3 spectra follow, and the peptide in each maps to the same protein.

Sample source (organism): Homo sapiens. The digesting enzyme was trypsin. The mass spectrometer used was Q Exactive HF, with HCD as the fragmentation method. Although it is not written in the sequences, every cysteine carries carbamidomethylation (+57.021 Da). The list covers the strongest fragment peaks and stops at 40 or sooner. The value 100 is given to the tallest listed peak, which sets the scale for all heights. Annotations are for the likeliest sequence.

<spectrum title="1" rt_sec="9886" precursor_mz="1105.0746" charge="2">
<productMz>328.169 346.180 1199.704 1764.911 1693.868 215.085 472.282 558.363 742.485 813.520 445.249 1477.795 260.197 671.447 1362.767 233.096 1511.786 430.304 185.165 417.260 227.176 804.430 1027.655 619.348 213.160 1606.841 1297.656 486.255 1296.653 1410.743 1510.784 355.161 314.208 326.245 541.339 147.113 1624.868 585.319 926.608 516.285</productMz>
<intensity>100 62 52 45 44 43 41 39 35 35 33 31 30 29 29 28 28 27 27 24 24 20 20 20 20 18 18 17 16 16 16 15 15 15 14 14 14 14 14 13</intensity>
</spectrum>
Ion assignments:
328.169: b3-H2O
346.180: b3
1199.704: y12
1764.911: y17
1693.868: y16
215.085: b2-H2O
558.363: y5
742.485: y7
813.520: y8
445.249: b4
1477.795: y14
260.197: y2
671.447: y6
1362.767: y13
233.096: b2
430.304: y4
185.165: LV-CO internal
227.176: LL internal
1027.655: y10
213.160: LV internal
1606.841: y15
314.208: TLV internal
541.339: y5-NH3
147.113: y1
926.608: y9
516.285: b5
Interpretation: MTLVASEDYGDTLAAIQGLLK
Probability correct: 99%

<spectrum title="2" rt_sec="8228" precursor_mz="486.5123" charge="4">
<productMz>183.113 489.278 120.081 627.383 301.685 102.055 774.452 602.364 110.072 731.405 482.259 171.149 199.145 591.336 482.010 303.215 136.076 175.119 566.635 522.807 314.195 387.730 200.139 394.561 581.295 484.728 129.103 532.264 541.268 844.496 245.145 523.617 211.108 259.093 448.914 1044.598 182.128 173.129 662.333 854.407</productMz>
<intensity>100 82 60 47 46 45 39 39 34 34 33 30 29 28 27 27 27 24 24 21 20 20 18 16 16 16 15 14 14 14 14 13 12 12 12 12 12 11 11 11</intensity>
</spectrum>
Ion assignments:
489.278: y4
301.685: y5++
102.055: imm E
602.364: y5
110.072: imm H
731.405: y6
482.259: p-NH3++++
591.336: y10++
482.010: p-H2O++++
303.215: y2
136.076: imm Y
175.119: y1
522.807: y9++
200.139: a2
394.561: y10+++
581.295: b5-H2O
484.728: b8-H2O++
541.268: b9-H2O++
844.496: y7
245.145: y4++
211.108: b2-NH3
259.093: EE internal
448.914: y11+++
1044.598: y9
662.333: b11-H2O++
Interpretation: QVEELYHSLLELGEKR
Probability correct: 99%

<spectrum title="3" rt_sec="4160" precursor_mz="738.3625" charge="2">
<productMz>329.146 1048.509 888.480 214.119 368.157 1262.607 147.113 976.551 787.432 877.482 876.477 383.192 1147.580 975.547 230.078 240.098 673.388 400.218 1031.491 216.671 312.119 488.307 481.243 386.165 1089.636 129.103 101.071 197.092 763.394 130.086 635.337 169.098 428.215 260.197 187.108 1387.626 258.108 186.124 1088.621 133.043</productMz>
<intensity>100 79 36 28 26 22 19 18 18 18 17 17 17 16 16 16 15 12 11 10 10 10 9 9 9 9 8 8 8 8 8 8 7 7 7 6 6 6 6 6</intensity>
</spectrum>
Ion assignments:
329.146: b3
1048.509: y9
888.480: y8
214.119: b2
1262.607: y11
147.113: y1
787.432: y7
1147.580: y10
230.078: ND internal
673.388: y6
400.218: a4
1031.491: y9-NH3
312.119: b3-NH3
488.307: y4
129.103: y1-H2O
101.071: imm Q
197.092: b2-NH3
130.086: y1-NH3
428.215: b4
260.197: y2
186.124: a2
133.043: imm C(cam)
Interpretation: VNDVCTNGQDLIK
Probability correct: 99%
Probable second peptide in the scan: EQQIVIQSSGGLSK, charge 2, m/z 737.40; its peaks: b2 258.108, b3 386.165, y7 635.337, y8 763.394, y9 876.477, y10 975.547

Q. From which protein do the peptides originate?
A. Spectrin alpha chain, non-erythrocytic 1 (SPTAN1, Q13813).